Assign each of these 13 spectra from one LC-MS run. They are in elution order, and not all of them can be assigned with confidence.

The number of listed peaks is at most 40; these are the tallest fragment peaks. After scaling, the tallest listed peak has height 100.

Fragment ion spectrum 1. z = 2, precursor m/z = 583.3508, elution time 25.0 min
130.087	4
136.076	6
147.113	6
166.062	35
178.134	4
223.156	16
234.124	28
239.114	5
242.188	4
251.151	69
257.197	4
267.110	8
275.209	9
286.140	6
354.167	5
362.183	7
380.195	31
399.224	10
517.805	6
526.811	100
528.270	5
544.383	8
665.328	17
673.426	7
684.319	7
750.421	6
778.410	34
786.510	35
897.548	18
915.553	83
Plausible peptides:
  IHELEK(+27.99)IKK (probable, 90%)
Fragment matches: 147.113 y1; 275.209 y2; 544.383 y4; 673.426 y5; 786.510 y6; 915.553 y7; 526.811 y8^2+; 251.151 b2; 380.195 b3; 778.410 b6; 130.087 y1-17; 257.197 y2-18; 897.548 y7-18; 517.805 y8-18^2+; 362.183 b3-18; 223.156 a2; 750.421 a6; 239.114 internal-HE-28; 242.188 internal-IK; 267.110 internal-HE; 286.140 internal-EK(+27.99); 399.224 internal-LEK(+27.99); 528.270 internal-ELEK(+27.99)

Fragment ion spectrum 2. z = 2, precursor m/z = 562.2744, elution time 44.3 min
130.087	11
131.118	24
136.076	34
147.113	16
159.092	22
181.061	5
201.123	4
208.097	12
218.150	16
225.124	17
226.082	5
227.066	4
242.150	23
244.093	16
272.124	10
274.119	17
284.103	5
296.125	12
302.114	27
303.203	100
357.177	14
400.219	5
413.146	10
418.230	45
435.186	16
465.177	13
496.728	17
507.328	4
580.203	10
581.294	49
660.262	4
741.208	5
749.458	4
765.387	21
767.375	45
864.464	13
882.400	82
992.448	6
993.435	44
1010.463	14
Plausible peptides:
  IQDWYDK(+27.99)K (probable, 90%)
Fragment matches: 147.113 y1; 303.203 y2; 418.230 y3; 581.294 y4; 767.375 y5; 882.400 y6; 1010.463 y7; 242.150 b2; 357.177 b3; 130.087 y1-17; 400.219 y3-18; 992.448 y7-18; 993.435 y7-17; 496.728 y7-18^2+; 225.124 b2-17; 244.093 internal-QD; 272.124 internal-DK(+27.99); 274.119 internal-DW-28; 302.114 internal-DW; 435.186 internal-YDK(+27.99); 465.177 internal-DWY; 580.203 internal-DWYD; 136.076 Imm-Y; 159.092 Imm-W

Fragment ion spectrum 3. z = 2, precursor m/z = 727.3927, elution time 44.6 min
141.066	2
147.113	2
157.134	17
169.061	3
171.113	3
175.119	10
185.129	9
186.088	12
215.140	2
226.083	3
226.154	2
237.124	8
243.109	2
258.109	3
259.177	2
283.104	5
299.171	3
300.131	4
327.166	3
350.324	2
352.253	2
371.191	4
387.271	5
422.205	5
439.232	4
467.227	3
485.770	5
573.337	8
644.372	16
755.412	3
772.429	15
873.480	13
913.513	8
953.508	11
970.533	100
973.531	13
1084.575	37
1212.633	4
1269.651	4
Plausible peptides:
  ALGQNPTQAE(+57.02)VLR (probable, 90%)
Fragment matches: 175.119 y1; 387.271 y3; 573.337 y4; 644.372 y5; 772.429 y6; 873.480 y7; 970.533 y8; 485.770 y8^2+; 1084.575 y9; 1212.633 y10; 1269.651 y11; 185.129 b2; 755.412 y6-17; 953.508 y8-17; 467.227 b5-17; 157.134 a2; 171.113 internal-LG; 186.088 internal-GQ; 243.109 internal-QN; 258.109 internal-AE(+57.02); 299.171 internal-LGQ; 300.131 internal-GQN; 327.166 internal-PTQ

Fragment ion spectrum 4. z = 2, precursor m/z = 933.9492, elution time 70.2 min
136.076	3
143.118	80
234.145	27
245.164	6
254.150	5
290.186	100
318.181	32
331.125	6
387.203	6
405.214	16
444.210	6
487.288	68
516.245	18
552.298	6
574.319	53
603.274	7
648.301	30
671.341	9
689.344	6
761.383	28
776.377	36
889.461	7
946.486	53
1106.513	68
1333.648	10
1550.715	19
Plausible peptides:
  (+57.02)-IFSENIC(+57.02)GLSDSPGVSK (favoured, 75%)
Fragment matches: 234.145 y2; 487.288 y5; 574.319 y6; 689.344 y7; 776.377 y8; 889.461 y9; 946.486 y10; 1106.513 y11; 1333.648 y13; 318.181 b2; 405.214 b3; 648.301 b5; 761.383 b6; 671.341 y7-18; 387.203 b3-18; 516.245 b4-18; 143.118 a1; 290.186 a2; 254.150 internal-PGV; 331.125 internal-SEN; 444.210 internal-SENI

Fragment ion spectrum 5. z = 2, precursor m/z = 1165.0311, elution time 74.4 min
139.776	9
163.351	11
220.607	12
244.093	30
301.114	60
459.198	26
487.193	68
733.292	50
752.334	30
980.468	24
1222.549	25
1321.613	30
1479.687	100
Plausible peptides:
  (+57.02)-DAGWYTVSAVNEAGVTTC(+57.02)NTR (uncertain, 40%)
Fragment matches: 752.334 y6; 1222.549 y11; 1321.613 y12; 1479.687 y14; 244.093 b2; 301.114 b3; 487.193 b4; 733.292 b6-18; 459.198 a4

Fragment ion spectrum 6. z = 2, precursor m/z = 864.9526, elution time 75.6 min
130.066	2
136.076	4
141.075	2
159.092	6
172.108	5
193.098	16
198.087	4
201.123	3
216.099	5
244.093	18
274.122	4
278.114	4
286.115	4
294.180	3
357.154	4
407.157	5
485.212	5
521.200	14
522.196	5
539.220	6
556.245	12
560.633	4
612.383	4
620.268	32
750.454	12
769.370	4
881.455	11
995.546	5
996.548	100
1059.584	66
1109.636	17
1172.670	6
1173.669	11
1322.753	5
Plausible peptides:
  (+57.02)-ADYNVLPASENPLLR (uncertain, 40%)
Fragment matches: 612.383 y5; 996.548 y9; 1109.636 y10; 1322.753 y12; 244.093 b2; 407.157 b3; 521.200 b4; 620.268 b5; 216.099 a2; 278.114 internal-YN; 136.076 Imm-Y

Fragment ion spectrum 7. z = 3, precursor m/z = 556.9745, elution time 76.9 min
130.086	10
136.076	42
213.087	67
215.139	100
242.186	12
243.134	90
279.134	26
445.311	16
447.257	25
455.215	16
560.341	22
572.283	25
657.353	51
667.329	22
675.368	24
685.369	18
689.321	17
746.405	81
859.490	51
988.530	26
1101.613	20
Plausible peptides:
  LEIPDLELADDLK(+57.02)K (favoured, 65%)
  LEIPDLELADD(+57.02)LKK (outside chance, 5%)
The site of the modification is ambiguous.
Fragment matches, taking the likeliest candidate: 445.311 y3; 560.341 y4; 675.368 y5; 746.405 y6; 859.490 y7; 988.530 y8; 1101.613 y9; 657.353 y11^2+; 243.134 b2; 130.086 y1-17; 215.139 a2; 213.087 internal-PD; 455.215 internal-EIPD

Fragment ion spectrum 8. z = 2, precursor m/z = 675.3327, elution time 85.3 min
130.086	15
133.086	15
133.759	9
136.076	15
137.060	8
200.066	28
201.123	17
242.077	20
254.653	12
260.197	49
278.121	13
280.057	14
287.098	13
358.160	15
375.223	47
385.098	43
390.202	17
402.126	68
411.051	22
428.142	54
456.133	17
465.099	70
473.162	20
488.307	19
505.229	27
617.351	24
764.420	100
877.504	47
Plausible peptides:
  (+57.02)-DNDAIFEIDIK (favoured, 70%)
Fragment matches: 260.197 y2; 375.223 y3; 488.307 y4; 617.351 y5; 764.420 y6; 877.504 y7; 287.098 b2; 402.126 b3; 473.162 b4; 130.086 y1-17; 385.098 b3-17; 456.133 b4-17; 358.160 internal-EID; 390.202 internal-IFE; 505.229 internal-FEID

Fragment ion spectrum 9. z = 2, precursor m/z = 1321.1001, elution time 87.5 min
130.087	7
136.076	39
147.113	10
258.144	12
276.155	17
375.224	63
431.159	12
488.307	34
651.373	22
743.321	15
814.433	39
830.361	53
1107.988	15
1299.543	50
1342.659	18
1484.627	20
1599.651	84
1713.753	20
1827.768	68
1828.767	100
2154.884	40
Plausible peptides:
  C(+39.99)SLSWGRPQEDGGADIDYYIVEK (favoured, 70%)
Fragment matches: 147.113 y1; 276.155 y2; 375.224 y3; 488.307 y4; 651.373 y5; 814.433 y6; 1342.659 y12; 431.159 b4; 830.361 b7; 1299.543 b11; 1484.627 b14; 1599.651 b15; 1827.768 b17; 130.087 y1-17; 258.144 y2-18; 136.076 Imm-Y; 1828.767 b17 isotope

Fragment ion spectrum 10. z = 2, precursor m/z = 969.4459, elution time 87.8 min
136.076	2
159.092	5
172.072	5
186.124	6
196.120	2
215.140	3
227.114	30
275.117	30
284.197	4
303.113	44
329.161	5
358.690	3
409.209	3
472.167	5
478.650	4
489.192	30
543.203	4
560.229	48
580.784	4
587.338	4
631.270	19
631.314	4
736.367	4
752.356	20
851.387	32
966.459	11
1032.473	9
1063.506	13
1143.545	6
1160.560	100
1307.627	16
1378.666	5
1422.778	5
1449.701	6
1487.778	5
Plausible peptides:
  (+57.02)-NMWAAFPPDVGGNVDYK (probable, 90%)
Fragment matches: 752.356 y7; 966.459 y9; 1063.506 y10; 1160.560 y11; 580.784 y11^2+; 1307.627 y12; 1378.666 y13; 1449.701 y14; 172.072 b1; 303.113 b2; 489.192 b3; 560.229 b4; 631.270 b5; 472.167 b3-17; 543.203 b4-17; 275.117 a2; 329.161 internal-WAA; 409.209 internal-PPDV; 136.076 Imm-Y; 159.092 Imm-W

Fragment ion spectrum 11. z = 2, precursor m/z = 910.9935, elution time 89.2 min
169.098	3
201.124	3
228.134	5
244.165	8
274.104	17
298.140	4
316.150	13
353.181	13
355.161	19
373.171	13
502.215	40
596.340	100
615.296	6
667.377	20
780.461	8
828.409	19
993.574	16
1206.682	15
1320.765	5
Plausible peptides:
  (+27.99)-SISGEINVNVIAPPSAPK (probable, 90%)
Fragment matches: 244.165 y2; 596.340 y6; 667.377 y7; 780.461 y8; 993.574 y10; 1206.682 y12; 316.150 b3; 373.171 b4; 502.215 b5; 615.296 b6; 828.409 b8; 298.140 b3-18; 355.161 b4-18; 201.124 a2; 169.098 internal-AP; 228.134 internal-IN; 274.104 internal-SGE; 353.181 internal-APPS

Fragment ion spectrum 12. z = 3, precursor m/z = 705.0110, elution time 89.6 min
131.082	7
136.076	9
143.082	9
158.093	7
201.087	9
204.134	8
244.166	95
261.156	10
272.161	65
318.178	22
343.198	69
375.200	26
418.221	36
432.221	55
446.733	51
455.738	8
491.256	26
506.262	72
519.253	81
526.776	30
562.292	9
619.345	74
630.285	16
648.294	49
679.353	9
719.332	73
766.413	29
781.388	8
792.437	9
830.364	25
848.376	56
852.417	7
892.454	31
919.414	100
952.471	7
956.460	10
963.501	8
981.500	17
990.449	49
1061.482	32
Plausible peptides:
  (+57.02)-TLAYLFSGAAAAAEAESGGGGGK (favoured, 65%)
Fragment matches: 204.134 y2; 261.156 y3; 131.082 y3^2+; 318.178 y4; 375.200 y5; 432.221 y6; 519.253 y7; 648.294 y8; 719.332 y9; 848.376 y10; 919.414 y11; 990.449 y12; 1061.482 y13; 272.161 b2; 343.198 b3; 506.262 b4; 619.345 b5; 766.413 b6; 981.500 b9; 630.285 y8-18; 830.364 y10-18; 892.454 b8-18; 963.501 b9-18; 244.166 a2; 143.082 internal-AA; 201.087 internal-AE; 136.076 Imm-Y

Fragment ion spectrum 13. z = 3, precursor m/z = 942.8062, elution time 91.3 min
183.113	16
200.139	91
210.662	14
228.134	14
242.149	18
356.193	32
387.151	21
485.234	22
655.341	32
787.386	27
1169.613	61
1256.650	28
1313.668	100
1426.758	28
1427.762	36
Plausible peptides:
  NLQEEISDLTEQLGSTGK(+27.99)SIHELEK (outside chance, 30%)
Fragment matches: 655.341 y5; 1169.613 y10; 1256.650 y11; 1313.668 y12; 1426.758 y13; 228.134 b2; 356.193 b3; 485.234 b4; 200.139 a2; 242.149 internal-LQ; 387.151 internal-QEE; 1427.762 y13 isotope

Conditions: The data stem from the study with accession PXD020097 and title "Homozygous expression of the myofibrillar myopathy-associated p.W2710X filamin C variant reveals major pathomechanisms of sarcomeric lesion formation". This sample is of Mus musculus origin. Laser microdissection of type I and II soleus fiber sarcoplasm; formic acid lysis, reduction/alkylation, tryptic digestion; ~200 ng peptides on UltiMate 3000 nano LC coupled to Q Exactive, label-free DDA; Mascot search, spectral counting. Sample details: material: soleus muscle fiber sarcoplasm, laser-microdissected; extract: tryptic digest. The proteins had been digested by trypsin. Spectrometer: Q Exactive.